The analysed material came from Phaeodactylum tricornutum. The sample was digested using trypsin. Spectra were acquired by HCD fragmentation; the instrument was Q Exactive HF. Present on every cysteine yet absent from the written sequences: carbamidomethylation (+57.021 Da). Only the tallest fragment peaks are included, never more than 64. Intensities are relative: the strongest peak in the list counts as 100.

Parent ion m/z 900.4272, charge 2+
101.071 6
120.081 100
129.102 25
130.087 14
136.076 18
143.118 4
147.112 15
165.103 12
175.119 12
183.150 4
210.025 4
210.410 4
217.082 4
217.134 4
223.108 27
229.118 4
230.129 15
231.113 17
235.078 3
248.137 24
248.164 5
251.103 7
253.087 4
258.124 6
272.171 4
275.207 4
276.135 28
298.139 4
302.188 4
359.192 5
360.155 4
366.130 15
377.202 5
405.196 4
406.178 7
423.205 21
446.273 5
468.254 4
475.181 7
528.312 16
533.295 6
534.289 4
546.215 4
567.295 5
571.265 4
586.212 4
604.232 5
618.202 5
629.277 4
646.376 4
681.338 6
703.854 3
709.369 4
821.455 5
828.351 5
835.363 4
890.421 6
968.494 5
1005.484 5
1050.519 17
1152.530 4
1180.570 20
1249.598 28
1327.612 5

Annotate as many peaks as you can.
a1 (101.071) | immonium F (120.081) | y1-H2O (129.102) | y1-NH3 (130.087) | y1 (147.112) | int. VE (229.118) | a2 (248.137) | y2 (248.164) | b2-H2O (258.124) | b2 (276.135) | y3-H2O (359.192) | int. PFD (360.155) | y3 (377.202) | b3-H2O (405.196) | b3-NH3 (406.178) | b3 (423.205) | int. PFDD (475.181) | y5 (533.295) | y6 (646.376) | y9 (1005.484) | y10 (1152.530) | y11 (1249.598)

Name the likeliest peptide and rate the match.
QFFQPFDDELGVETK
Confidence in the match: 99%
Runners-up: none

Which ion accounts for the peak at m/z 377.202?
m/z: 377.202 | Ion: y3 | Description: the last 3 residues (ETK), charge 1+

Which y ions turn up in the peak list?
y1, y2, y3, y5, y6, y9, y10 and y11.

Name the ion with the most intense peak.
It is immonium F at m/z 120.081: the immonium ion of phenylalanine.